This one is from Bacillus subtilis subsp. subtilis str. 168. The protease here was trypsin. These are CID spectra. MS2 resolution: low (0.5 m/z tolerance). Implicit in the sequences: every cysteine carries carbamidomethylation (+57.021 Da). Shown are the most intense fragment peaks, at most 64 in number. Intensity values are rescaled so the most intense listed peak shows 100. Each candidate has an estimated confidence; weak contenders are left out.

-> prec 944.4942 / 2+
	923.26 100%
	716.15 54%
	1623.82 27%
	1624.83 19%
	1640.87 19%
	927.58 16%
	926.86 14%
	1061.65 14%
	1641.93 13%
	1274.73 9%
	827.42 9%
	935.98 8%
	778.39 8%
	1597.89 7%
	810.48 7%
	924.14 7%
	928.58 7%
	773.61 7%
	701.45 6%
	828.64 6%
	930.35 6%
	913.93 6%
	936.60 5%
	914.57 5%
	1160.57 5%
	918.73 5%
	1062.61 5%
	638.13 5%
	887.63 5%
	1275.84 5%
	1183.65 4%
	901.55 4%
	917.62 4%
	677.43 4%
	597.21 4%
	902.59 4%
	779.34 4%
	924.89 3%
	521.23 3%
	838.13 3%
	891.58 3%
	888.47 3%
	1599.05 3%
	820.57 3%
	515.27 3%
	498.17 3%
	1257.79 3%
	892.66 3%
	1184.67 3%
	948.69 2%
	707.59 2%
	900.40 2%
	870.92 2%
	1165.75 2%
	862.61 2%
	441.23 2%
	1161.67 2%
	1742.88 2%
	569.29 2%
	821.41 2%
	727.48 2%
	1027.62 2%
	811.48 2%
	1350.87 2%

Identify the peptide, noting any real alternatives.
(+43.01)-AVEDGVNVIGLTRGTDTK
Conf.: fairly confident, 85%
Runners-up: none of these (doubtful, 15%)

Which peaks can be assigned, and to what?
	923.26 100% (n/a)
	716.15 54% (y14^2)
	1623.82 27% (b16-NH3)
	1624.83 19% (b16-NH3 M+1)
	1640.87 19% (b16)
	927.58 16% (n/a)
	926.86 14% (n/a)
	1061.65 14% (y10)
	1641.93 13% (b16 M+1)
	1274.73 9% (y12)
	827.42 9% (b8)
	935.98 8% (n/a)
	778.39 8% (y7)
	1597.89 7% (n/a)
	810.48 7% (b8-NH3)
	924.14 7% (n/a)
	928.58 7% (n/a)
	773.61 7% (y15^2)
	701.45 6% (n/a)
	828.64 6% (n/a)
	930.35 6% (n/a)
	913.93 6% (n/a)
	936.60 5% (n/a)
	914.57 5% (n/a)
	1160.57 5% (y11)
	918.73 5% (n/a)
	1062.61 5% (y10 M+1)
	638.13 5% (y12^2)
	887.63 5% (y17^2)
	1275.84 5% (y12 M+1)
	1183.65 4% (a12)
	901.55 4% (n/a)
	917.62 4% (n/a)
	677.43 4% (y6)
	597.21 4% (n/a)
	902.59 4% (n/a)
	779.34 4% (y7 M+1)
	924.89 3% (n/a)
	521.23 3% (y5)
	838.13 3% (y16^2)
	891.58 3% (y8)
	888.47 3% (n/a)
	1599.05 3% (n/a)
	820.57 3% (n/a)
	515.27 3% (b5)
	498.17 3% (b5-NH3)
	1257.79 3% (y12-NH3)
	892.66 3% (n/a)
	1184.67 3% (n/a)
	948.69 2% (n/a)
	707.59 2% (n/a)
	900.40 2% (n/a)
	870.92 2% (n/a)
	1165.75 2% (n/a)
	862.61 2% (n/a)
	441.23 2% (n/a)
	1161.67 2% (y11 M+1)
	1742.88 2% (n/a)
	569.29 2% (n/a)
	821.41 2% (n/a)
	727.48 2% (n/a)
	1027.62 2% (n/a)
	811.48 2% (b8-NH3 M+1)
	1350.87 2% (n/a)

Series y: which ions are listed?
y5, y6, y7, y8, y10, y11, y12, y14, y15, y16 and y17.